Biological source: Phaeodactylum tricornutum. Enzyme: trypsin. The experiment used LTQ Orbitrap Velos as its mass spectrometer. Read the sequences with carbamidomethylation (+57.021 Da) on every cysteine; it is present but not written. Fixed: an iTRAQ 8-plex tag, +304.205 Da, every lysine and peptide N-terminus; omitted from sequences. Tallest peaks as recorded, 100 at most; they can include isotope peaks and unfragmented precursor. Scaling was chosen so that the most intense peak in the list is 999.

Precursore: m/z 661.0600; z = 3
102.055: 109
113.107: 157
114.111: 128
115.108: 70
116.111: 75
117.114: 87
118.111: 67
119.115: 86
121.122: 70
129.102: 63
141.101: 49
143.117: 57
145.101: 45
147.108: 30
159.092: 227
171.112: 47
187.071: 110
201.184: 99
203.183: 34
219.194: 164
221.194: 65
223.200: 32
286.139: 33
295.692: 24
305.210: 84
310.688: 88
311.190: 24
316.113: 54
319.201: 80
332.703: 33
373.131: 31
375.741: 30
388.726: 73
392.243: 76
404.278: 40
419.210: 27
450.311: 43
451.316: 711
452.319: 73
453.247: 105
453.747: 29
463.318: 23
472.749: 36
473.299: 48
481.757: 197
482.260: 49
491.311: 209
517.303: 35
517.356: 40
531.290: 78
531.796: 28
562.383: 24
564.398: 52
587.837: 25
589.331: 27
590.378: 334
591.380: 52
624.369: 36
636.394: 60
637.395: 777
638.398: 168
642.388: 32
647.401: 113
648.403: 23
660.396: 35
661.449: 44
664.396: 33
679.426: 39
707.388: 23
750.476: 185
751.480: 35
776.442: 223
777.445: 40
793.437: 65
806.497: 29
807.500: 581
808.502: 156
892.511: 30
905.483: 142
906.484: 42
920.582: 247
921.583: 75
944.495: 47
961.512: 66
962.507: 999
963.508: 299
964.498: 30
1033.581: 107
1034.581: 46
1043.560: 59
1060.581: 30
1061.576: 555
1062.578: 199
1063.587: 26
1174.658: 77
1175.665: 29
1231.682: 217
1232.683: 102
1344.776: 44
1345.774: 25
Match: SVVGEEGVLGLWK [0.99]
PTMs: only the fixed ones; Cleavages seen: 12 of 12; Protein match: Uncharacterized protein (PTTT1_LOCUS12726, A0A8J9S1X8); Location: 20-32; Species: Phaeodactylum tricornutum; Residues the ladder does not order: none
Assigned peaks:
imm E: 102.055
tag reporter: 113.107
tag reporter: 114.111
tag reporter: 115.108
tag reporter: 116.111
tag reporter: 117.114
tag reporter: 118.111
tag reporter: 119.115
tag reporter: 121.122
int. LG-CO: 143.117
imm W: 159.092
int. LG: 171.112
int. GE: 187.071
int. VGE: 286.139
tag ion: 305.210
y2-NH3²⁺: 310.688
y2-NH3²⁺ iso1: 311.190
int. GEE: 316.113
y2²⁺: 319.201
int. GEEG: 373.131
y3²⁺: 375.741
b1: 392.243
y1: 451.316
y1 iso1: 452.319
a2: 463.318
b2-H2O: 473.299
b2: 491.311
a3: 562.383
b3: 590.378
b3 iso1: 591.380
y2: 637.395
y2 iso1: 638.398
b4: 647.401
b4 iso1: 648.403
y3: 750.476
y3 iso1: 751.480
b5: 776.442
b5 iso1: 777.445
y4: 807.500
y4 iso1: 808.502
b6: 905.483
b6 iso1: 906.484
y5: 920.582
y5 iso1: 921.583
b7-H2O: 944.495
b7: 962.507
b7 iso1: 963.508
a8: 1033.581
a8 iso1: 1034.581
b8-H2O: 1043.560
b8: 1061.576
b8 iso1: 1062.578
b8 iso2: 1063.587
b9: 1174.658
b9 iso1: 1175.665
b10: 1231.682
b10 iso1: 1232.683